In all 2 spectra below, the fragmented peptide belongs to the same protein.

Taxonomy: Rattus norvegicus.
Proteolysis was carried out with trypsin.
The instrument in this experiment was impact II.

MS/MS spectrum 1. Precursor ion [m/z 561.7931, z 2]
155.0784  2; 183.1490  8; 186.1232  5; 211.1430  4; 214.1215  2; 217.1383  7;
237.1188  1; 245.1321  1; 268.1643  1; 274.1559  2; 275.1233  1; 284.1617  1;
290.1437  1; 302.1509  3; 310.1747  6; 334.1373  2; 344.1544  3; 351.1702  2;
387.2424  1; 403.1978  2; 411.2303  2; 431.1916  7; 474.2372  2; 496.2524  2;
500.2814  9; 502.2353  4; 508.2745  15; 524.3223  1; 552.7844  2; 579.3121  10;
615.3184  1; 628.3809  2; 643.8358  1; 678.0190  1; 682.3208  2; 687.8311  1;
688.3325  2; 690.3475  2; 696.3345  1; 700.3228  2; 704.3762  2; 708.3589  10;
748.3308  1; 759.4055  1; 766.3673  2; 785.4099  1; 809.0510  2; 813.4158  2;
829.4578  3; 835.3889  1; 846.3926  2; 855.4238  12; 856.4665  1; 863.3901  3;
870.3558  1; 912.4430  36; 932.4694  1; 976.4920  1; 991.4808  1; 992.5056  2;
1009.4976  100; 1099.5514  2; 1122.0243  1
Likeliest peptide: LPGFEAPTYK (confidence 99%)
Marked peaks:
ion	m/z
a2+	183.15
b2+	211.14
b3+	268.16
internal PGF	302.15
y2+	310.17
internal GFE	334.14
y3+	411.23
internal PGFE	431.19
y9-H2O++	496.25
y4+	508.27
prec-H2O++	552.78
y5+	579.31
b6+	615.32
y6-H2O+	690.35
y6+	708.36
b8+	813.42
y7+	855.42
y8+	912.44
b9+	976.49
y9-H2O+	991.48
y9+	1009.50

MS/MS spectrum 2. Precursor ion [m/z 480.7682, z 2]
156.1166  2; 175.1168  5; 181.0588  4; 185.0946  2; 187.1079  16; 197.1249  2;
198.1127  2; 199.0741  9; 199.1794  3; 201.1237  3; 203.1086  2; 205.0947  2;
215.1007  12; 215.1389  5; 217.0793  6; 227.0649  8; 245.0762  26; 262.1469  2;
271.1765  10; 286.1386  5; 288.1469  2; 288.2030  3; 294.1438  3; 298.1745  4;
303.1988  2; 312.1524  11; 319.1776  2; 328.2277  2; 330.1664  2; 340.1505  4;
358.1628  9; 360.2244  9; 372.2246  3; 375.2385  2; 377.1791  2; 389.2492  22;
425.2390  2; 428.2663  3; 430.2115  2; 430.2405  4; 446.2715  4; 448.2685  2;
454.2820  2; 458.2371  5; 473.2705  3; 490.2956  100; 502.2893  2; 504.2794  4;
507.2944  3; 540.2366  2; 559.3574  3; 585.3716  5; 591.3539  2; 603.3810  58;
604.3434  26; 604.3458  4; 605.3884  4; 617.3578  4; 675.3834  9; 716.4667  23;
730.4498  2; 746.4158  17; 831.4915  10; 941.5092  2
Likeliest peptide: EDIITTIR (confidence 99%)
Marked peaks:
ion	m/z
y1+	175.12
internal IT	215.14
a2+	217.08
b2-H2O+	227.06
b2+	245.08
y2-NH3+	271.18
y2+	288.20
a3+	330.17
b3-H2O+	340.15
b3+	358.16
y3-NH3+	372.22
y3+	389.25
y4-NH3+	473.27
y4+	490.30
y5-H2O+	585.37
y5+	603.38
y6+	716.47
y7+	831.49

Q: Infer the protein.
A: 4-hydroxyphenylpyruvate dioxygenase (Hpd, P32755).

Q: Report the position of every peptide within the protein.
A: LPGFEAPTYK (157-166), EDIITTIR (272-279).

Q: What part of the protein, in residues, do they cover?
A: That is 18 of 393 residues, so 5%.